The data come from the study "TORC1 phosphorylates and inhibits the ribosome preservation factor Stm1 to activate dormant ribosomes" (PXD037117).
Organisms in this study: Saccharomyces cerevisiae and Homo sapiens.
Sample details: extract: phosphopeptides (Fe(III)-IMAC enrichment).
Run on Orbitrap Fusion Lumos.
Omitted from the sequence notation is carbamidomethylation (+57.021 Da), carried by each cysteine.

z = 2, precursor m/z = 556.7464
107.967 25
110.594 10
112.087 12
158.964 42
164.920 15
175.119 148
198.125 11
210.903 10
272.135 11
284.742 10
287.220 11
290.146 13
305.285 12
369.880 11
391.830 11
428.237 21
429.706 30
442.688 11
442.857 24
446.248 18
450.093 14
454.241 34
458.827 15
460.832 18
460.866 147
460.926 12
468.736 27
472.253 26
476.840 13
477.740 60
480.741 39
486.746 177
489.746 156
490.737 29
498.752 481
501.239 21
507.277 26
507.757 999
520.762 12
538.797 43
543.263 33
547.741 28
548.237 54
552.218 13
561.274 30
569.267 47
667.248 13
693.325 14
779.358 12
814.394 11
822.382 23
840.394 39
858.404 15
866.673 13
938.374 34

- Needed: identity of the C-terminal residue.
  Arginine, symbol R.

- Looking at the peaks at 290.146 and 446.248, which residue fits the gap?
  With a residue mass of 156.101, arginine (R) matches the gap of 156.102.

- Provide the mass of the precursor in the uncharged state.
  A neutral mass of 1111.478 Da follows from (m/z − 1.00728) × 2.

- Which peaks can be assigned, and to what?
  112.09 is imm. R-NH3 | 175.12 is y1 | 272.14 is y2-H2O | 290.15 is y2 | 428.24 is y3-H2O | 429.71 is y7-H3PO4^2+ | 446.25 is y3 | 454.24 is b4-H3PO4 | 507.76 is parent-H3PO4^2+ | 543.26 is y4-H2O | 547.74 is parent-H2O^2+ | 548.24 is parent-NH3^2+ | 552.22 is b4 | 561.27 is y4 | 569.27 is b5-H3PO4 | 667.25 is b5 | 840.39 is b7-H3PO4 | 858.40 is y7-H3PO4 | 938.37 is b7

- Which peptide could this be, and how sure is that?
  {"RLS[Phospho]DDRDR": 0.99}

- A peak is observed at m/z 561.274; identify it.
  Ion: y4. m/z: 561.274. Corresponds to the last 4 residues (DRDR), charge 1+.

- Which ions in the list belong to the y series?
  y1, y2, y3 and y4.

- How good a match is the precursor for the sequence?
  Taking 556.7459 as the calculated m/z, the error equals +1.0 ppm.